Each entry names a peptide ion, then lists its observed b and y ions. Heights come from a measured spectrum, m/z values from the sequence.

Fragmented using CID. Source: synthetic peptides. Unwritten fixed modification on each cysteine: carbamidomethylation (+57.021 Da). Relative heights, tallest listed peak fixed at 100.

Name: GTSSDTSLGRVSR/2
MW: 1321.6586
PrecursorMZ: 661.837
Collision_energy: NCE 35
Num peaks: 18
262.151 2 y2
344.217 1 y6 2+
361.219 4 y3
387.733 2 y7 2+
438.257 100 y8 2+
495.770 3 y9 2+
531.265 2 b11 2+
539.286 3 y10 2+
574.342 4 y5
582.802 4 y11 2+
633.326 1 y12 2+
636.247 2 b7
687.426 1 y6
774.458 1 y7
875.506 2 y8
962.454 4 b10
1061.522 4 b11
1148.554 9 b12

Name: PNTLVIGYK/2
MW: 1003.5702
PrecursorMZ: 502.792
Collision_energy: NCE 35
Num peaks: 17
147.113 2 y1
212.103 32 b2
290.179 20 y5 2+
310.176 5 y2
313.151 20 b3
367.198 38 y3
426.235 10 b4
454.266 8 y8 2+
480.282 50 y4
525.303 15 b5
579.350 50 y5
638.387 10 b6
692.434 43 y6
695.409 5 b7
793.482 100 y7
858.472 5 b8
907.525 45 y8

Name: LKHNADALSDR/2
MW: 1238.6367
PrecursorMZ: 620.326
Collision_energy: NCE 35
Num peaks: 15
242.186 6 b2
377.178 3 y3
379.245 2 b3
490.262 4 y4
493.288 2 b4
499.736 100 y9 2+
561.299 14 y5
564.325 11 b5
676.326 6 y6
679.352 7 b6
747.363 10 y7
861.406 22 y8
863.473 3 b8
998.465 29 y9
1065.532 5 b10

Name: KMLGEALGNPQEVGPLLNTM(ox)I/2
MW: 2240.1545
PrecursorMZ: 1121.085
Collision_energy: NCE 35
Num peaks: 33
373.227 1 b3
380.185 3 y3
430.248 1 b4
494.228 7 y4
559.291 4 b5
607.312 7 y5
630.328 5 b6
743.412 18 b7
800.433 10 b8
817.449 18 y7
874.470 77 y8
914.476 53 b9
931.496 4 b18 2+
973.539 22 y9
982.019 9 b19 2+
1011.529 2 b10
1055.537 12 b20 2+
1102.581 7 y10
1139.588 9 b11
1230.640 1 y11
1268.630 20 b12
1327.693 52 y12
1367.699 100 b13
1424.720 21 b14
1441.736 4 y13
1498.757 10 y14
1611.841 3 y15
1634.857 12 b16
1682.878 3 y16
1747.941 20 b17
1861.984 5 b18
1868.942 2 y18
1963.032 1 b19

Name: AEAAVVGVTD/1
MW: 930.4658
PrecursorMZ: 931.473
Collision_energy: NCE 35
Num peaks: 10
343.161 1 b4
442.230 6 b5
490.251 10 y5
541.298 19 b6
589.319 3 y6
598.320 37 b7
697.388 100 b8
731.393 2 y8
798.436 58 b9
860.436 2 y9

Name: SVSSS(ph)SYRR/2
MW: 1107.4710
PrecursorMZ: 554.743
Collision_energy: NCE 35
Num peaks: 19
175.119 9 y1
187.108 8 b2
274.140 7 b3
291.161 6 y4 2+
331.220 5 y2
361.172 2 b4
374.661 5 y5 2+
418.177 8 y6 2+
461.693 100 y7 2+
467.687 10 b8 2+
494.283 20 y3
511.227 6 y8 2+
528.170 14 b5
581.315 29 y4
748.314 7 y5
778.266 2 b7
835.346 4 y6
922.378 14 y7
934.367 8 b8

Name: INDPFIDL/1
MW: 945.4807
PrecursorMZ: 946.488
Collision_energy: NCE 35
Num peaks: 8
343.161 1 b3
360.213 5 y3
587.282 19 b5
604.334 42 y5
700.366 100 b6
719.361 18 y6
815.393 46 b7
833.404 3 y7

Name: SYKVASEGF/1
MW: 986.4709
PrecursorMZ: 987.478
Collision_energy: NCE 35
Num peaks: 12
352.150 1 y3
379.198 5 b3
439.182 3 y4
478.266 39 b4
510.219 2 y5
549.303 42 b5
609.288 20 y6
636.335 26 b6
737.383 38 y7
765.378 100 b7
822.399 40 b8
900.446 2 y8

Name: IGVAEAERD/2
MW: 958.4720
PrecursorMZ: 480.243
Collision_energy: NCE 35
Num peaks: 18
171.113 15 b2
270.181 23 b3
290.146 11 y2
341.218 15 b4
345.656 2 y6 2+
395.190 24 y7 2+
413.725 31 b8 2+
419.188 20 y3
423.701 2 y8 2+
470.261 20 b5
490.226 47 y4
541.298 8 b6
619.268 65 y5
670.341 5 b7
690.305 100 y6
789.374 22 y7
826.442 2 b8
846.395 23 y8

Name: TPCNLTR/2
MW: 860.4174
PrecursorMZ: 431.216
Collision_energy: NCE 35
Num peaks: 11
175.119 3 y1
199.108 5 b2
276.167 7 y2
332.166 26 y5 2+
380.692 100 y6 2+
389.251 6 y3
473.181 1 b4
503.294 13 y4
586.265 2 b5
663.324 27 y5
760.377 4 y6

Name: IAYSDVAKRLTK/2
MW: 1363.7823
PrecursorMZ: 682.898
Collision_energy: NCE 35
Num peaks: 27
248.160 7 y2
348.192 16 b3
361.245 9 y3
408.277 7 y7 2+
424.729 2 b8 2+
435.224 7 b4
465.790 11 y8 2+
502.780 9 b9 2+
509.306 25 y9 2+
517.346 80 y4
550.251 27 b5
559.322 11 b10 2+
590.838 100 y10 2+
609.846 50 b11 2+
626.356 64 y11 2+
645.441 36 y5
649.319 16 b6
716.478 52 y6
720.356 9 b7
815.546 68 y7
848.451 5 b8
930.573 25 y8
1004.552 14 b9
1017.605 34 y9
1117.636 20 b10
1180.668 16 y10
1218.684 39 b11

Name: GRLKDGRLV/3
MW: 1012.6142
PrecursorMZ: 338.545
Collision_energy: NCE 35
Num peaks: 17
118.086 12 y1
214.130 52 b2
228.158 16 b4 2+
231.170 8 y2
280.164 32 y5 2+
285.672 84 b5 2+
314.182 12 b6 2+
327.214 100 b3
344.211 16 y6 2+
387.271 4 y3
392.233 16 b7 2+
400.753 16 y7 2+
444.293 88 y4
448.775 20 b8 2+
455.309 56 b4
559.320 92 y5
570.336 4 b5